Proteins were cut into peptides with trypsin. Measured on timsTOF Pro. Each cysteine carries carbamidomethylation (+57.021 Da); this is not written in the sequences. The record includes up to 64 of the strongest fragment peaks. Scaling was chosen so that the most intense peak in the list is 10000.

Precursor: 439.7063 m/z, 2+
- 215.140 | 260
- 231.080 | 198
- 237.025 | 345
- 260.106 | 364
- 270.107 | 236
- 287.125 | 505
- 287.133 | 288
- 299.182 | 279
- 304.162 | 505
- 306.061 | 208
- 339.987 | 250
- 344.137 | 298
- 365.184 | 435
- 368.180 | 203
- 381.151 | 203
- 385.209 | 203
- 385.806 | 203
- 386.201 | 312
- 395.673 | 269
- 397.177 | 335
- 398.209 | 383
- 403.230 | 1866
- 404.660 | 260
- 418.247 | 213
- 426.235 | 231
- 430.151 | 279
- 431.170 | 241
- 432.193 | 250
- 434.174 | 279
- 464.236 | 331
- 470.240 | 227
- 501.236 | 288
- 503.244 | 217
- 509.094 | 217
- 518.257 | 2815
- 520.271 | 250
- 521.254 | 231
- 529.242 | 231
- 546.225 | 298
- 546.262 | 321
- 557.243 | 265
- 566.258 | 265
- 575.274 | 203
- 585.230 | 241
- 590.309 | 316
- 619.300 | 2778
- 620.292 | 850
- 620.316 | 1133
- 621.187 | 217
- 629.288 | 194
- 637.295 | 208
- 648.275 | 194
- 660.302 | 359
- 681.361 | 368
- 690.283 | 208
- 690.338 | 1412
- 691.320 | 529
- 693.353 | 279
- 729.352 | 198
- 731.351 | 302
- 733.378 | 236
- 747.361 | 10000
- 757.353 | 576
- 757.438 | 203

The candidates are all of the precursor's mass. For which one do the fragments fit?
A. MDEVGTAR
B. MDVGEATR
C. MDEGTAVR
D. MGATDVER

Selected: D, MGATDVER.

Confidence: confident
Fragment ions:
mz,ion
260.11,b3
287.13,y2-NH3
304.16,y2
365.18,y7-H2O++
386.20,y3-NH3
403.23,y3
501.24,y4-NH3
518.26,y4
557.24,b6-H2O
619.30,y5
690.34,y6
729.35,y7-H2O
747.36,y7